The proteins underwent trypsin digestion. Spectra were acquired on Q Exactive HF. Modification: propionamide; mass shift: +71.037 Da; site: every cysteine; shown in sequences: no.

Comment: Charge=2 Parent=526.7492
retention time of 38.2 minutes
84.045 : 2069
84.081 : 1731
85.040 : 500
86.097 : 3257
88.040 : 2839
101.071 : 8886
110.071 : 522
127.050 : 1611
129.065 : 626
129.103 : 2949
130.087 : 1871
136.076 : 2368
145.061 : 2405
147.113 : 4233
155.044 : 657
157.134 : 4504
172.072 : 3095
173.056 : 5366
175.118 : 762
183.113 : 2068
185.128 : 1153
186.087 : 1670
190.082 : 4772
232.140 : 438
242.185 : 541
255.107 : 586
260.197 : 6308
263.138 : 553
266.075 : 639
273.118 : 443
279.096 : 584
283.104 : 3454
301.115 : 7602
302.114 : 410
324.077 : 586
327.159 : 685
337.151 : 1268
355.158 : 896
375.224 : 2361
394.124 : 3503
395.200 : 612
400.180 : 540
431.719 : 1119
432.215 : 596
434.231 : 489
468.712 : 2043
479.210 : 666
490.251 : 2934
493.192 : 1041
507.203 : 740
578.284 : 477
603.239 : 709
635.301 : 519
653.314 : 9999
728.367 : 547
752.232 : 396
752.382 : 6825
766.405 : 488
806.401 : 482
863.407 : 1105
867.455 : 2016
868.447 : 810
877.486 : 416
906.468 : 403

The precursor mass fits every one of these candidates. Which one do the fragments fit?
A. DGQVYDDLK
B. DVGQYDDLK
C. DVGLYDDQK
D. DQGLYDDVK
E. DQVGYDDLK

A, that is, DGQVYDDLK.

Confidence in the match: 99%
Identified fragments: imm(Q-NH3) 84.045, imm(K-NH3) 84.081, imm(L/I) 86.097, a1 88.040, imm(Q) 101.071, y1-H2O 129.103, y1-NH3 130.087, imm(Y) 136.076, a2 145.061, y1 147.113, b2-H2O 155.044, b2 173.056, int GQ 186.087, y2-H2O 242.185, y2 260.197, int VY 263.138, a3 273.118, int YD 279.096, b3-H2O 283.104, b3 301.115, y5^2 327.159, y3 375.224, int YDD 394.124, b4 400.180, y7-H2O^2 431.719, y7-NH3^2 432.215, y4 490.251, int VYDD 493.192, y5-H2O 635.301, y5 653.314, y6 752.382, y7-NH3 863.407